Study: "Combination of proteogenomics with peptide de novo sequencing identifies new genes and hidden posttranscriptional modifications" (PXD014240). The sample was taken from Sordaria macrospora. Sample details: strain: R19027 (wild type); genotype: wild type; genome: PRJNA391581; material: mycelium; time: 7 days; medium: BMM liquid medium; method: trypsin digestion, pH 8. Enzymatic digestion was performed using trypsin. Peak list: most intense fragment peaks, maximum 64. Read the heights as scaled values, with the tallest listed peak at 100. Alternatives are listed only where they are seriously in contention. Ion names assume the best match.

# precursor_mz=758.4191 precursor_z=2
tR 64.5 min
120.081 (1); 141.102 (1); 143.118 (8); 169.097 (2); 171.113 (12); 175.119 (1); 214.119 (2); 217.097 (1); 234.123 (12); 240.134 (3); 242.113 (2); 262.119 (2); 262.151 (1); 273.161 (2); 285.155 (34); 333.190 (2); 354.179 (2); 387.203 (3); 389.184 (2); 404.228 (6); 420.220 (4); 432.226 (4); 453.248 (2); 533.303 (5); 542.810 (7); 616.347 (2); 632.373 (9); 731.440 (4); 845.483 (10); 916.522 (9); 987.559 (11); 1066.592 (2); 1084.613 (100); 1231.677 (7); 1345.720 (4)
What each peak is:
- 120.08: imm. F
- 141.10: PA-CO internal
- 143.12: a2
- 169.10: PA internal
- 171.11: b2
- 175.12: y1
- 214.12: VN internal
- 234.12: NF-CO internal
- 240.13: PAA internal
- 262.12: NF internal
- 262.15: y2
- 285.16: b3
- 333.19: y3
- 354.18: PAAN internal
- 387.20: FPAA internal
- 404.23: a4
- 420.22: y4
- 432.23: b4
- 453.25: PAANV internal
- 533.30: y5
- 542.81: y11++
- 616.35: y12++
- 632.37: y6
- 731.44: y7
- 845.48: y8
- 916.52: y9
- 987.56: y10
- 1066.59: y11-H2O
- 1084.61: y11
- 1231.68: y12
- 1345.72: y13
Hits:
1. AVNFPAANVVLSASR (firm, 99%)
Formula: C67H110N20O20
Theoretical neutral mass: 1514.8205 Da
Intensity explained: 97%
Bonds covered: 13 of 14
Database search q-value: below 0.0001
Protein: Uncharacterized protein (SMACR_01567, A0A8S9A1I9)
Order not shown by the fragments: A1-V2